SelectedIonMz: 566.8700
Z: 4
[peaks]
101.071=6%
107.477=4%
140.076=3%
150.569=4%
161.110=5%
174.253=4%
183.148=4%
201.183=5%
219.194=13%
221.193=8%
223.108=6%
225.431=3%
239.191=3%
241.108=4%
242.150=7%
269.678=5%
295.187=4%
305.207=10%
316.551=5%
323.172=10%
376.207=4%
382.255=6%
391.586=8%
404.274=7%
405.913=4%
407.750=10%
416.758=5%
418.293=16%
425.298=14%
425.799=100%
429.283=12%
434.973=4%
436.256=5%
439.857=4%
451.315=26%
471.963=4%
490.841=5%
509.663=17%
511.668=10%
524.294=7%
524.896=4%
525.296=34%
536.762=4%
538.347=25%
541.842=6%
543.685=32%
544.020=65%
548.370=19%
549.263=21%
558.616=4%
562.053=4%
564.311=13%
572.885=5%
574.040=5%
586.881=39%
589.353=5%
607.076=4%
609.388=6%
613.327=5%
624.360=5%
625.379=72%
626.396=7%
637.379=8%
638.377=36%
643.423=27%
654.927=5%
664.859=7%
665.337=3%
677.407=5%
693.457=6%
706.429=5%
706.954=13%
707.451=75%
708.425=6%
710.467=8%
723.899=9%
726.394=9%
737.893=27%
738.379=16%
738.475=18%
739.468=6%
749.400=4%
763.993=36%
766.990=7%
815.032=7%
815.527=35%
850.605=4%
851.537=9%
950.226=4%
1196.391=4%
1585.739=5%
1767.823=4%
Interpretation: (itraq8)-IK(itraq8)PPQLQLLSSK(itraq8) - 99%
Chemical formula: C83[13C]21H182N25[15N]3O26
Intensity explained: 39%
Cleavages seen: 9 of 11
Stretches of unproven order: P3-Q5
Peak annotations: 101.07 imm(Q), 269.68 y2^2, 323.17 internal-PPQ, 418.29 b1, 425.80 b2^2, 436.26 internal-PPQL, 451.32 y1, 538.35 y2, 564.31 internal-PPQLQ, 586.88 b5^2, 625.38 y3, 643.42 b6^2, 707.45 b7^2, 763.99 b8^2, 851.54 y5

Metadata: Species sampled: Phaeodactylum tricornutum. Conditions of this sample: material: cells. The proteins had been digested by trypsin. Note that the instrument was LTQ Orbitrap Velos.